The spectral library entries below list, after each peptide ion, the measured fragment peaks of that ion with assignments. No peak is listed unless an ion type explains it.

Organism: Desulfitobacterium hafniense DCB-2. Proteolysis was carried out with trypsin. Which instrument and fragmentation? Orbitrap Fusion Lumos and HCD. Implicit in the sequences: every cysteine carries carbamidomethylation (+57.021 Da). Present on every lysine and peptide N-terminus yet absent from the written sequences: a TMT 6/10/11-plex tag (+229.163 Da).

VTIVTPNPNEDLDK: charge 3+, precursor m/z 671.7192
* (184.110 199) int PN-CO
* (212.105 587) int PN
* (230.172 659) cleaved tag
* (244.095 72) int NE
* (301.246 141) a1
* (329.241 301) b1
* (341.148 121) int PNE
* (376.279 879) y1
* (430.290 614) b2
* (456.176 163) int PNED
* (491.307 653) y2
* (515.380 215) a3
* (525.364 133) b3-H2O
* (530.284 74) y7 2+
* (543.375 980) b3
* (604.391 497) y3
* (614.449 94) a4
* (642.444 999) b4
* (715.497 91) a5
* (719.419 443) y4
* (725.482 285) b5-H2O
* (743.492 905) b5
* (830.452 158) y5-H2O
* (848.462 296) y5
* (926.594 93) a7
* (945.481 80) y6-NH3
* (954.589 306) b7
* (962.506 198) y6
* (1042.535 86) y7-NH3
* (1059.559 285) y7
ID confidence: 0.99

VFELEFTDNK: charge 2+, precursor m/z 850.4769
* (120.081 53) imm(F)
* (230.171 999) cleaved tag
* (277.120 67) int FE
* (301.246 296) a1
* (329.241 341) b1
* (376.279 148) y1
* (390.205 33) int FEL
* (448.316 47) a2
* (473.296 39) y2-NH3
* (476.311 169) b2
* (490.323 362) y2
* (577.360 122) a3
* (605.354 540) b3
* (690.444 50) a4
* (706.399 129) y4
* (718.439 178) b4
* (819.488 64) a5
* (847.482 305) b5
* (853.468 149) y5
* (964.501 41) y6-H2O
* (966.555 35) a6
* (982.511 109) y6
* (994.552 95) b6
* (1095.598 147) b7
* (1210.628 143) b8
* (1224.639 49) y8
* (1324.670 35) b9
* (1371.709 119) y9
ID confidence: 0.99

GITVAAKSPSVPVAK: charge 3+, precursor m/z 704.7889
* (185.093 75) int SP
* (230.172 999) cleaved tag
* (287.193 214) b1
* (372.284 135) a2
* (376.279 354) y1
* (400.279 154) b2
* (447.316 195) y2
* (473.334 65) a3
* (501.328 163) b3
* (546.383 82) y3
* (550.371 96) b7 2+
* (593.885 71) b8 2+
* (600.396 182) b4
* (643.439 630) y4
* (671.434 143) b5
* (685.930 140) b10 2+
* (686.432 158) b10 2+ isotope
* (721.465 83) y10 2+
* (721.967 107) y10 2+ isotope
* (735.460 66) b11 2+
* (926.594 226) y7
* (1013.625 108) y8
* (1099.726 59) b7
ID confidence: 0.99